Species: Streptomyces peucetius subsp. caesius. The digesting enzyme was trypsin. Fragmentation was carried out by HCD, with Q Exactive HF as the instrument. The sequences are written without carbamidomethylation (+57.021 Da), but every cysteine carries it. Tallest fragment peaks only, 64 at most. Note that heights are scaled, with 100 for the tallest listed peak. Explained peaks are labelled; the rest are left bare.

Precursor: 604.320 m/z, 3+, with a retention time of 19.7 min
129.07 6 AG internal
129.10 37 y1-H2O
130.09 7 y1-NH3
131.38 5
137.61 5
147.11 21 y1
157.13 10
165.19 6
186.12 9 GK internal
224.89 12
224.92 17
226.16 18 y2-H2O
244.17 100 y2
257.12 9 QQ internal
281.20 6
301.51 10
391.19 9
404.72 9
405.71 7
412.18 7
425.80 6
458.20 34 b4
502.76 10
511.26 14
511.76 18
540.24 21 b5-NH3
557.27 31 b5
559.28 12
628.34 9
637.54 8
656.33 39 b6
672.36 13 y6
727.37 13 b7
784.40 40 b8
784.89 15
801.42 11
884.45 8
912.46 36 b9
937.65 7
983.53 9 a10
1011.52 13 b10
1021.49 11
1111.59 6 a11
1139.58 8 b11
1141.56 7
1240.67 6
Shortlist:
1. REGDVVAGQVQQGKDPK, very high
Modified residues: none
Molecular formula: C75H127N25O27
Monoisotopic mass: 1809.9333 Da
Share of listed intensity explained: 66%
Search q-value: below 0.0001
Precursor neutral mass: 1809.938 Da